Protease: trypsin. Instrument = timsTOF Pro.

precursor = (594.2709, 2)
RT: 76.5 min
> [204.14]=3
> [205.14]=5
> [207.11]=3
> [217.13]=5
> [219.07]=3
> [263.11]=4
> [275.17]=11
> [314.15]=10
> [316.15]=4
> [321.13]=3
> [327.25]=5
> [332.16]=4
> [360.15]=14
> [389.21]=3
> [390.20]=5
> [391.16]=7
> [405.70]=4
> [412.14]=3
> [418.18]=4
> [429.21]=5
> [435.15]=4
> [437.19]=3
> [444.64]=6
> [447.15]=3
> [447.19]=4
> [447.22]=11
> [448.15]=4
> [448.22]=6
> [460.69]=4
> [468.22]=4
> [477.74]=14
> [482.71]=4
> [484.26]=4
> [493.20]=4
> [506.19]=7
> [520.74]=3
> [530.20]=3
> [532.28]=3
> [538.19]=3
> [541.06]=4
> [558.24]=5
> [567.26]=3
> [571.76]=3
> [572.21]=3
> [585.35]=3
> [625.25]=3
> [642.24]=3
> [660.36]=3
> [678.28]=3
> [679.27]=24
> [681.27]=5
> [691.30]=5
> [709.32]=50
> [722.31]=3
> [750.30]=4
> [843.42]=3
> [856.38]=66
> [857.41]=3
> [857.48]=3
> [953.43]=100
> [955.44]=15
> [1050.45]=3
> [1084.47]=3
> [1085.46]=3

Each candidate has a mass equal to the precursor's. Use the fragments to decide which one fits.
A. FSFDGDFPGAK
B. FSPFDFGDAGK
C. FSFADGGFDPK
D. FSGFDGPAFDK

B. How many b and y ions does each candidate match? 3 for A, 8 for B, 2 for C and 2 for D.

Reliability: secure
Fragment ions: 275.17 [y3], 314.15 [b3-H2O], 332.16 [b3], 360.15 [int(PFD)], 390.20 [y4], 391.16 [int(FGDA)], 429.21 [y5-H2O], 435.15 [int(DFGD)], 447.22 [y5], 468.22 [y9-H2O²⁺], 520.74 [y10²⁺], 679.27 [int(PFDFGD)], 691.30 [y7-H2O], 709.32 [y7], 856.38 [y8], 953.43 [y9]